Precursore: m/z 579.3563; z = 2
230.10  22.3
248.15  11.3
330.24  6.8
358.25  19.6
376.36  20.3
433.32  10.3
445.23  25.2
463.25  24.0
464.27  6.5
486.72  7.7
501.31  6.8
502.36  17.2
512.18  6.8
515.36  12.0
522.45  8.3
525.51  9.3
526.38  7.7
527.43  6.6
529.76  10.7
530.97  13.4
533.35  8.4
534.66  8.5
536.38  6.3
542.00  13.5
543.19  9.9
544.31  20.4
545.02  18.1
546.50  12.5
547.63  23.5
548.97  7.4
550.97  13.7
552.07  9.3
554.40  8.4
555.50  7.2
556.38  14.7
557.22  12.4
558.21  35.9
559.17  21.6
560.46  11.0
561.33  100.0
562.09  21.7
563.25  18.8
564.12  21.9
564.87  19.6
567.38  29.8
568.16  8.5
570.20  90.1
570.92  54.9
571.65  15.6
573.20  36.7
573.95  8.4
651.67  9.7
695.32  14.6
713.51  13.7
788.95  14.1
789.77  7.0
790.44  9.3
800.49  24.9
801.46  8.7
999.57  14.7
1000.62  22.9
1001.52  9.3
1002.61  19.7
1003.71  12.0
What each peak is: 376.36: y1 | 463.25: y2 | 713.51: y4 | 800.49: y5 | 358.25: b2 | 445.23: b3 | 558.21: b4 | 695.32: b5 | 330.24: a2 | 570.20: precursor-H2O++ | 464.27: y2 isotope | 801.46: y5 isotope
Shortlist:
* [TMT6plex]-AGSIHSK[TMT6plex]	0.90
Modifications: a TMT 6/10/11-plex tag on the N-terminus and a TMT 6/10/11-plex tag on K7 | Mass error: +0.9 ppm | Intensity explained: 26% | Species: Homo sapiens | Neutral mass: 1156.698 Da | Residues the ladder does not order: A1-G2

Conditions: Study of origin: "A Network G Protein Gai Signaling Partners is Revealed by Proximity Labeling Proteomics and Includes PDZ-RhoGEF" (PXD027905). Sample from Homo sapiens. Enzyme: trypsin. Spectra were recorded on Orbitrap Fusion using CID fragmentation. Expect fragment mass errors of up to 0.5 m/z.